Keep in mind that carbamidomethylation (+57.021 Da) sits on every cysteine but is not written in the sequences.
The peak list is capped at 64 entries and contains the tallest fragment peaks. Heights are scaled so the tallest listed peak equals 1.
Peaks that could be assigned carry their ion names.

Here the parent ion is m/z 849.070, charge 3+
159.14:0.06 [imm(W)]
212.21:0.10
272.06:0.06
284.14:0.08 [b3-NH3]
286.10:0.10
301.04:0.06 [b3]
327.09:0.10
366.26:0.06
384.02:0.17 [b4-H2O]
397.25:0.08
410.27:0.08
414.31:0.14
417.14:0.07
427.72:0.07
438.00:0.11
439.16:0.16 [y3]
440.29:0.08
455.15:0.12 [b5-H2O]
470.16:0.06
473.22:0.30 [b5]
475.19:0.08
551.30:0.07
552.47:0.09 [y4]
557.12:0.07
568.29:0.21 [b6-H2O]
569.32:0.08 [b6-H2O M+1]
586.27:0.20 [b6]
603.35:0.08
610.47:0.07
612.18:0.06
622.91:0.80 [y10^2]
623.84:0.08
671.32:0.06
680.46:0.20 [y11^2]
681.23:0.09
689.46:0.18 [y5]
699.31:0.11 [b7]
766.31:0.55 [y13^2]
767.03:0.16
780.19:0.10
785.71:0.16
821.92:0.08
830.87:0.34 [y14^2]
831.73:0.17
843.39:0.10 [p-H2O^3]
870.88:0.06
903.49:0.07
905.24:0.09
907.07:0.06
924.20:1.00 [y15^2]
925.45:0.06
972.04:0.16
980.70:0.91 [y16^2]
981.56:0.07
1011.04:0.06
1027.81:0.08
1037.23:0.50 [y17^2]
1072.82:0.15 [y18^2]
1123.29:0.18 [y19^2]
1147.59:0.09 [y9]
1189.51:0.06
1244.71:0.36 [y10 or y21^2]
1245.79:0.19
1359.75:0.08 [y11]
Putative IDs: {"GDQTAIIWEGDDPNESKHITYR": "99%"}
Chemical formula: C110H165N31O39
Theoretical neutral mass: 2544.1881 Da
Cleavages seen: 13 of 21
Organism: Methylorubrum extorquens
Stretches of unproven order: G1-Q3, G10-D11, N14-K17, T20-R22

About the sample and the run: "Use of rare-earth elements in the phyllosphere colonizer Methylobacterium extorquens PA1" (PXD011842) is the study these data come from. organism=Methylorubrum extorquens PA1. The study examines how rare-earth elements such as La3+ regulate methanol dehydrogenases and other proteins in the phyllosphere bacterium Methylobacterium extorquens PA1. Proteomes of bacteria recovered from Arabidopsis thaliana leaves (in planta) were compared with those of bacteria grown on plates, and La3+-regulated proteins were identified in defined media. The protease used was trypsin. The fragmentation method was HCD, and the measurements were made on Orbitrap Fusion. Expect fragment mass errors of up to 0.5 m/z.